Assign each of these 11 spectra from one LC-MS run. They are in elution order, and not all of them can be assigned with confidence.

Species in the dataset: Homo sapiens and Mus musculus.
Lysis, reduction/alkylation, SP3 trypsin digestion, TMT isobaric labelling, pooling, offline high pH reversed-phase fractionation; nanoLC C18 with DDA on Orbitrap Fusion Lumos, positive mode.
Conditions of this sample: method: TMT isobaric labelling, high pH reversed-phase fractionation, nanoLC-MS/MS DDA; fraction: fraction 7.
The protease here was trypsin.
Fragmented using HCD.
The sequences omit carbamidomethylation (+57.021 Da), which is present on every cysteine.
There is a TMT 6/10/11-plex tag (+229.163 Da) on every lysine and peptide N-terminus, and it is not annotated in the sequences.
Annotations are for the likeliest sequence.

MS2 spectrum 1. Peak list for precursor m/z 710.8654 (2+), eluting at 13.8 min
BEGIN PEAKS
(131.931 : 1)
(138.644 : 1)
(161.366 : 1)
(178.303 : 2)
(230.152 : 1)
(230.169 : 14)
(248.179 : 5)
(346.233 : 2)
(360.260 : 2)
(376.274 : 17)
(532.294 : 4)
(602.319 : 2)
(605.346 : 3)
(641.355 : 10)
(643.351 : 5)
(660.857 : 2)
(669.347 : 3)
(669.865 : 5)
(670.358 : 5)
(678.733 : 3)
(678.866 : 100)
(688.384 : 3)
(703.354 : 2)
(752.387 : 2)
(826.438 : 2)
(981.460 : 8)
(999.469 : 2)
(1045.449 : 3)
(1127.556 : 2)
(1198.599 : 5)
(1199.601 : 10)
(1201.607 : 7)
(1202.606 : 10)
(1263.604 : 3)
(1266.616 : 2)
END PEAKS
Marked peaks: y1 +K (376.274); y3 +ND (605.346); y4 +M[Oxidation] (752.387); b4 (532.294); b5 +H (669.347); b8 +M[Oxidation]ND (1045.449); y4-CH4SO (688.384); b8-CH4SO (981.460); a2 (346.233); a5 (641.355); p-CH4SO++ (678.866); cleaved tag (230.169)
Proposed peptide: GSGTHM[Oxidation]NDK (90%)
Elemental formula: C52[13C]8H99N15[15N]2O20S
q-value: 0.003
Protein: Basigin (Bsg, P18572)
Measured neutral mass: 1419.716 Da
Residues the ladder does not order: G1-T4, N7-D8

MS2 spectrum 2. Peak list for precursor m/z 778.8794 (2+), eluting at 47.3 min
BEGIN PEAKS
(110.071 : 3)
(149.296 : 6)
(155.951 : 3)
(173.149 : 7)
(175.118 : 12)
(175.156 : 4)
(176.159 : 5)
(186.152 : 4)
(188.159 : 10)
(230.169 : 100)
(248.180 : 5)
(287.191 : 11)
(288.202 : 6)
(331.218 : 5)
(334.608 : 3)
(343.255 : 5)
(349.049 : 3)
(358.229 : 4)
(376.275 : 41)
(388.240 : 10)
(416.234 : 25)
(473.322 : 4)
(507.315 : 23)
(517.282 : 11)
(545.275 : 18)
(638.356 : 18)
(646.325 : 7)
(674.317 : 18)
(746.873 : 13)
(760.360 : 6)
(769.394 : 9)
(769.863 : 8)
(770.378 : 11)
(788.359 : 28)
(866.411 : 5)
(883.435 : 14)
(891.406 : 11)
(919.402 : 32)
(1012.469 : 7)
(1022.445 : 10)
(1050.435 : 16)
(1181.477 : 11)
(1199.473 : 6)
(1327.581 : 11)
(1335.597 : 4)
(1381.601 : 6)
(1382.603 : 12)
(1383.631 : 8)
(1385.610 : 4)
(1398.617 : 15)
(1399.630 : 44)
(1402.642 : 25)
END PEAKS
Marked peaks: y1 +K (376.275); y2 +M (507.315); y3 +M (638.356); y4 +M (769.394); y5 +N (883.435); b1 +G (287.191); b2 +E (416.234); b3 +E (545.275); b4 +E (674.317); b5 +N (788.359); b6 +M (919.402); b7 +M (1050.435); b8 +M (1181.477); y5-NH3 (866.411); a2 (388.240); a3 (517.282); a4 (646.325); a5 (760.360); a6 (891.406); a7 (1022.445); cleaved tag (230.169)
Proposed peptide: GEEENMMMK (99%)
Elemental formula: C58[13C]8H111N13[15N]2O21S3
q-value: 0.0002
Protein: Probable ATP-dependent RNA helicase DDX20 (Ddx20, Q9JJY4)
Measured neutral mass: 1555.744 Da
Residues the ladder does not order: none

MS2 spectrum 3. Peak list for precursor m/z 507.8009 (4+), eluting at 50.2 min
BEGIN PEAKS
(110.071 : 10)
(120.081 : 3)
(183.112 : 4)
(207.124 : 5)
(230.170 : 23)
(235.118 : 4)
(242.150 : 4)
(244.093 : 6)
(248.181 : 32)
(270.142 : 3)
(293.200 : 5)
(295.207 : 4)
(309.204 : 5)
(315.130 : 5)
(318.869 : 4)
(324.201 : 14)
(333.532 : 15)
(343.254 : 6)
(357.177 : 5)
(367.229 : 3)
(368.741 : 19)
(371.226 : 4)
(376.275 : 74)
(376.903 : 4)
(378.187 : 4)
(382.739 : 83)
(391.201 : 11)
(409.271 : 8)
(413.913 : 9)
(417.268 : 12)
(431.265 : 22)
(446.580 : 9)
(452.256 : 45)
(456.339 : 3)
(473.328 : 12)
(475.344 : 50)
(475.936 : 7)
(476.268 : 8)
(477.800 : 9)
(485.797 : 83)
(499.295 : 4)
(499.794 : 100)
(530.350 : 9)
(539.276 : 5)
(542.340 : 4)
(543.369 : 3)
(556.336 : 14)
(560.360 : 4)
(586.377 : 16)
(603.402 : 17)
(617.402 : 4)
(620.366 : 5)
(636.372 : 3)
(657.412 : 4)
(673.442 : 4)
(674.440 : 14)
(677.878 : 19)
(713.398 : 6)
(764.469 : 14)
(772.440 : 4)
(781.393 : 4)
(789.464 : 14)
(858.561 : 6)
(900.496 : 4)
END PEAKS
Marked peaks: no assignments
Proposed peptide: unassigned
Measured neutral mass: 2027.174 Da

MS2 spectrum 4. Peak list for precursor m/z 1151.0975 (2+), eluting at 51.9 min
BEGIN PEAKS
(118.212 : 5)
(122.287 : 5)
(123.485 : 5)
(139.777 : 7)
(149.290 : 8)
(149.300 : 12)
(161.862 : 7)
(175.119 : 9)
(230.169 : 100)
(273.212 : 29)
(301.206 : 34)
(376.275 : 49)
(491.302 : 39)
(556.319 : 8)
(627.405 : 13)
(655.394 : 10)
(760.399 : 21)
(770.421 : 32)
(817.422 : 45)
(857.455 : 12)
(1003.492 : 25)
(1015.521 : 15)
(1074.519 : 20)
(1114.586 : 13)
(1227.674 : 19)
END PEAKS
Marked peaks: y1 +K (376.275); y2 +D (491.302); y5 +PGD (760.399); y6 +G (817.422); y8 +GE (1003.492); y9 +A (1074.519); b1 +A (301.206); b4 +PTG (556.319); b5 +V (655.394); b6 +D (770.421); b7 +S (857.455); b9 +TG (1015.521); b10 +V (1114.586); b11 +I (1227.674); a1 (273.212); cleaved tag (230.169)
Proposed peptide: APTGVDSTGVIAGEGPGDDK (99%)
Elemental formula: C92[13C]8H163N23[15N]2O36
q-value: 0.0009
Protein: PH domain leucine-rich repeat-containing protein phosphatase 1 (Phlpp1, Q8CHE4)
Measured neutral mass: 2300.180 Da
Residues the ladder does not order: P2-G4, T8-G9, G13-E14, P16-D18

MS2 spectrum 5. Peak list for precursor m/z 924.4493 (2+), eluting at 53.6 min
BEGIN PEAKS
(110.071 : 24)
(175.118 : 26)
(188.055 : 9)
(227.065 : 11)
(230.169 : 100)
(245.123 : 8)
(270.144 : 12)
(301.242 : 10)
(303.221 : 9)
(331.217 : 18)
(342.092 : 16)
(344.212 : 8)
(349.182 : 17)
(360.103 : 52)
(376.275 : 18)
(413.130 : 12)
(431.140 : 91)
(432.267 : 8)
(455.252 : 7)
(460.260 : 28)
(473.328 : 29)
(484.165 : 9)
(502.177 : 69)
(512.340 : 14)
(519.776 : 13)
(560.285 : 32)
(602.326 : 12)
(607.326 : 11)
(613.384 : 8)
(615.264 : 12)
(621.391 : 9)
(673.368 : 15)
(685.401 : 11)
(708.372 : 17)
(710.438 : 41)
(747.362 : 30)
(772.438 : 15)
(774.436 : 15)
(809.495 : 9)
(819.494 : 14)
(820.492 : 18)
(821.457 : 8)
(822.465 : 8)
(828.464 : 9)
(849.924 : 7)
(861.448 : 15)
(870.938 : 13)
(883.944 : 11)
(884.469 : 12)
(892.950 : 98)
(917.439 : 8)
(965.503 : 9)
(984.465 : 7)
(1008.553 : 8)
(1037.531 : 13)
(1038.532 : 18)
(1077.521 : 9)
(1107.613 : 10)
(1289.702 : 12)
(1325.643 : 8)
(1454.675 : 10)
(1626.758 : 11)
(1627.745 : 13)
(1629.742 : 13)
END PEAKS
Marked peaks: y1 +R (175.118); y3 +SS (349.182); b1 +T (331.217); b2 +E (460.260); b3 +F (607.326); b4 +T (708.372); b5 +L (821.457); b7 +TD (1037.531); y2-NH3 (245.123); y7-CH4SO (747.362); a1 (303.221); a2 (432.267); cleaved tag (230.169); b5 iso1 (822.465)
Proposed peptide: TEFTLTDSM[Oxidation]VESSR (90%)
Elemental formula: C74[13C]4H127N18[15N]O30S
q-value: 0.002
Protein: Telomeric repeat-binding factor 2 (Terf2, O35144)
Measured neutral mass: 1846.884 Da
Residues the ladder does not order: T6-D7, S8-E11

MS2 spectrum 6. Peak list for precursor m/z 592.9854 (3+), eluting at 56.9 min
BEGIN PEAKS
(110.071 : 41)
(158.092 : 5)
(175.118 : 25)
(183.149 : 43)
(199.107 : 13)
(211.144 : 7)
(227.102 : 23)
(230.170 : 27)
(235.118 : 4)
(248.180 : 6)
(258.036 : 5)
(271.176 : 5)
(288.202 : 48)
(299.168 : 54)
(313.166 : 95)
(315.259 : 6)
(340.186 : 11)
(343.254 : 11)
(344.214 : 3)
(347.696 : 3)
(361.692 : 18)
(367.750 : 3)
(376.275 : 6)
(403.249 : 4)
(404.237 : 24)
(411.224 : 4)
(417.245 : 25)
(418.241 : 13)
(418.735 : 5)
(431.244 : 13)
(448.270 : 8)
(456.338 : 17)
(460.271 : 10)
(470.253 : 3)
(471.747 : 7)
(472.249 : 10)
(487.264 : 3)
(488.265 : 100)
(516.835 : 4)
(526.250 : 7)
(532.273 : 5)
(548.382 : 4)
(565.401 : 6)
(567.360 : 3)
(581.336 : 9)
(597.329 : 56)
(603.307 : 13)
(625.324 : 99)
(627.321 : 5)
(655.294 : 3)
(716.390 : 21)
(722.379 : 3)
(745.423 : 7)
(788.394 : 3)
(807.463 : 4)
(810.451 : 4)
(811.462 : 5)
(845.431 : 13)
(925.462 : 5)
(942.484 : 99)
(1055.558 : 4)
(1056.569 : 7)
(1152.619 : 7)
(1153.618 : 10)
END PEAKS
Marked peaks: y1 +R (175.118); y2 +L (288.202); y3 +E (417.245); y4 +D (532.273); y5 +A (603.307); y6 +L (716.390); y7 +E (845.431); y8 +P (942.484); y8++ (471.747); y10 +PL (1152.619); b2 +GG (344.214); b3 +S (431.244); b4 +G (488.265); b5 +H (625.324); b5++ (313.166); b6 +P (722.379); b6++ (361.692); y1-NH3 (158.092); y2-NH3 (271.176); y8-NH3 (925.462); b4-H2O (470.253); a3 (403.249); a4 (460.271); a5 (597.329); int(PL-CO) (183.149); int(PE-CO) (199.107); int(PL) (211.144); int(PE) (227.102); int(HP) (235.118); int(LPE) (340.186); int(PELA) (411.224); int(PELAD) (526.250); int(PELADE) (655.294); H immonium (110.071); cleaved tag (230.170); y10 iso1 (1153.618)
Proposed peptide: GGSGHPLPELADELR (99%)
Elemental formula: C74[13C]4H126N21[15N]O25
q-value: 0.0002
Protein: Semaphorin-4C (Sema4c, Q64151)
Measured neutral mass: 1775.934 Da
Residues the ladder does not order: G1-G2

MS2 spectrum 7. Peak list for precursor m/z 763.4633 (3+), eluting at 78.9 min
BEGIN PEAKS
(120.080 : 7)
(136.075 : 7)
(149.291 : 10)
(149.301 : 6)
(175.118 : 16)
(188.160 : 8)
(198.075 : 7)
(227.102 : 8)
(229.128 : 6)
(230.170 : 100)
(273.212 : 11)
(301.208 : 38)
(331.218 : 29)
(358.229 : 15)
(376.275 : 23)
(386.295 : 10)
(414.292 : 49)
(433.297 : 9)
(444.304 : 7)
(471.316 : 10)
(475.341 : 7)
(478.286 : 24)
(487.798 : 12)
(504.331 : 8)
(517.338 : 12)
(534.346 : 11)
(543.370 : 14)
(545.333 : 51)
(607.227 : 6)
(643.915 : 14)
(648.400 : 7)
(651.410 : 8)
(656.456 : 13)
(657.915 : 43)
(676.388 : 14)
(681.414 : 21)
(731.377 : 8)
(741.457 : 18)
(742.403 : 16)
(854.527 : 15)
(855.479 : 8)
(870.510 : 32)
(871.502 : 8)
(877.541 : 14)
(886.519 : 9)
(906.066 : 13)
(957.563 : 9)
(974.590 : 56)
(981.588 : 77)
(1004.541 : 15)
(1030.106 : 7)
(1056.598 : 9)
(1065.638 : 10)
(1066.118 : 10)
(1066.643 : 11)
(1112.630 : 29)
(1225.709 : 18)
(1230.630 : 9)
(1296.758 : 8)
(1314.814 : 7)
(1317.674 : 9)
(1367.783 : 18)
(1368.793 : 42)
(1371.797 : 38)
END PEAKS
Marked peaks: no assignments
Proposed peptide: no peptide assigned
Measured neutral mass: 2287.368 Da
Part of the spectrum fits: ALMPVLLQGQAR [z=2] - y1 (175.118); b2 (414.292); b3 (545.333); b5 (741.457); y9 (981.588); y10 (1112.630); y11 (1225.709)

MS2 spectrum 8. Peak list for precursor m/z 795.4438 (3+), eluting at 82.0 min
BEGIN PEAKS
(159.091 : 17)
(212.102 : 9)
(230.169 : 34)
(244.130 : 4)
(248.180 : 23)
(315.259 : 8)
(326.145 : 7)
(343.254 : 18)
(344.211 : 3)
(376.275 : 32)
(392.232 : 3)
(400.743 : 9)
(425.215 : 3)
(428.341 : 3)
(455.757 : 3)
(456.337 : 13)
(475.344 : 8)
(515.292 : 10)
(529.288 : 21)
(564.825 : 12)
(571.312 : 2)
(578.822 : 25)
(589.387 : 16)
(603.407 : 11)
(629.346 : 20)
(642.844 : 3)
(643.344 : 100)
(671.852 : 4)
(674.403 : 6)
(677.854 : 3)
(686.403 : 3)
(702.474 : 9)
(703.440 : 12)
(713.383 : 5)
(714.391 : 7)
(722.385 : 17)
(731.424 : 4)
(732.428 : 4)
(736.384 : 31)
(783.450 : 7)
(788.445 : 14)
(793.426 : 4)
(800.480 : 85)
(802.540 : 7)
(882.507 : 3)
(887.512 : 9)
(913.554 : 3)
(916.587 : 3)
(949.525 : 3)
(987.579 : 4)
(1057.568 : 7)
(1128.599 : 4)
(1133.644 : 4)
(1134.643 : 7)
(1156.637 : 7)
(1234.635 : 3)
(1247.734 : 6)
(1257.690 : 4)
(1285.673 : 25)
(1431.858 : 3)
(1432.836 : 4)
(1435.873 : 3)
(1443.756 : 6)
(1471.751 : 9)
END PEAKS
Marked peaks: no assignments
Proposed peptide: no reliable match
Measured neutral mass: 2383.310 Da
Part of the spectrum fits: IIFVVGGPGSGK [z=2] - y1 (376.275); b2 (456.337); b3 (603.407); y5 (674.403); b4 (702.474); y6 (731.424); y7 (788.445); y8 (887.512); y10 (1133.644)

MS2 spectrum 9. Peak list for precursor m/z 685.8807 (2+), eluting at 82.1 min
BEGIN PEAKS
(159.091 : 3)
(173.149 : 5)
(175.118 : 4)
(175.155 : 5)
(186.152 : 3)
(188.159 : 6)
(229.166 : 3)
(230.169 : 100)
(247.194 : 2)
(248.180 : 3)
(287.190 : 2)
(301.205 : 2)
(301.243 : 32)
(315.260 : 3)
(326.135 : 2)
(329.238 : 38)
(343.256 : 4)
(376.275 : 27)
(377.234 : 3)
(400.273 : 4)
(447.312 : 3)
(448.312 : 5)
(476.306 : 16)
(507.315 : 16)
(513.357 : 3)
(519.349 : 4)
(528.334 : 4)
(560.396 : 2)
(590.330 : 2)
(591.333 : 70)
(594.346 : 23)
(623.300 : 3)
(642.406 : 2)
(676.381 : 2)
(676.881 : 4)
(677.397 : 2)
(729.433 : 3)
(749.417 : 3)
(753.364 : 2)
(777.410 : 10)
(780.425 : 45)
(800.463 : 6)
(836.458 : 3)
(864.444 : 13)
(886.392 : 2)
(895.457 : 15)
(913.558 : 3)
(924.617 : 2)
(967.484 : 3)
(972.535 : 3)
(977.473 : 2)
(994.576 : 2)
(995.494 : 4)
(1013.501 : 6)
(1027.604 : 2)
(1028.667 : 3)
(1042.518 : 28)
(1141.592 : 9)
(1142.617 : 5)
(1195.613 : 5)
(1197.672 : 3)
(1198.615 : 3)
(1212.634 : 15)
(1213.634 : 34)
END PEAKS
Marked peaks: y1 +K (376.275); y2 +M (507.315); y3 +S (594.346); y4 +W (780.425); y5 +D (895.457); y6 +F (1042.518); b1 +V (329.238); b2 +F (476.306); b3 +D (591.333); b4 +W (777.410); b5 +S (864.444); b6-H2O (977.473); a1 (301.243); a2 (448.312); a4 (749.417); p-H2O++ (676.881); W immonium (159.091); cleaved tag (230.169)
Proposed peptide: VFDWSMK (99%)
Elemental formula: C59[13C]8H101N11[15N]2O15S
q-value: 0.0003
Protein: Pogo transposable element with ZNF domain (Pogz, Q8BZH4)
Measured neutral mass: 1369.747 Da
Residues the ladder does not order: none

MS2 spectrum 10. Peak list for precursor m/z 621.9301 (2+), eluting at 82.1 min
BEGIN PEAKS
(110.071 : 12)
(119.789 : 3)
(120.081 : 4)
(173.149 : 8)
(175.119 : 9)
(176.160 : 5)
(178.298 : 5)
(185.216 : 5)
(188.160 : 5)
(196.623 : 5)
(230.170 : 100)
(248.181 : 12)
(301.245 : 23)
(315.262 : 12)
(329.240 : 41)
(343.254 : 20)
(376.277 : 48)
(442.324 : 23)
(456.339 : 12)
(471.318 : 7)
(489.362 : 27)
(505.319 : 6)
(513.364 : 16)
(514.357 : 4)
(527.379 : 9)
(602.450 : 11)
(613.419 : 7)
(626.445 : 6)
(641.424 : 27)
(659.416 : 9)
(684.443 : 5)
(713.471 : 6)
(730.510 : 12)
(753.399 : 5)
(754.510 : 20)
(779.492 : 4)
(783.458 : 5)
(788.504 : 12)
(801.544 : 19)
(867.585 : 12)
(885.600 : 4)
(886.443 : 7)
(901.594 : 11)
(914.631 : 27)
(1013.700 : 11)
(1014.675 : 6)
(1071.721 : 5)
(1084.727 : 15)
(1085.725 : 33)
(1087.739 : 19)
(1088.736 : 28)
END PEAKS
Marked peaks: y1 +K (376.277); y2 +L (489.362); y4 +IQ (730.510); y5 +A (801.544); y6 +L (914.631); b1 +V (329.240); b2 +L (442.324); b3 +A (513.364); b4 +I (626.445); b5 +Q (754.510); b6 +L (867.585); y4-NH3 (713.471); a1 (301.245); p-NH3++ (613.419); cleaved tag (230.170)
Proposed peptide: VLAIQLK (85%); else other (15%)
Elemental formula: C53[13C]8H109N11[15N]2O13
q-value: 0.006
Measured neutral mass: 1241.846 Da
Residues the ladder does not order: none

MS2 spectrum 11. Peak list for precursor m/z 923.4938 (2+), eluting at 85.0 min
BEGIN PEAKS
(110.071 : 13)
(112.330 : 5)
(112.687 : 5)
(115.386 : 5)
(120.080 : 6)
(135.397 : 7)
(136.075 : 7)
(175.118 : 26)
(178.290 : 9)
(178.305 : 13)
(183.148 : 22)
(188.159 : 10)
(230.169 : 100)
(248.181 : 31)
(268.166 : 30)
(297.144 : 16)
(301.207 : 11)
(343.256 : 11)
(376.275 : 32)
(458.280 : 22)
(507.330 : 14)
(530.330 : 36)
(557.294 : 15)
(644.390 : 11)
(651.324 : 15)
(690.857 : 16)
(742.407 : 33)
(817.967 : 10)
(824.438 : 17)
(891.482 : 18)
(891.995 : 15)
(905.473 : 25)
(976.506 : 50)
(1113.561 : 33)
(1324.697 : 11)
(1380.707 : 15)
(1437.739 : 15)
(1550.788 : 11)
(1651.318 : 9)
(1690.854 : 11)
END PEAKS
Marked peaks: no assignments
Proposed peptide: no peptide assigned
Measured neutral mass: 1844.973 Da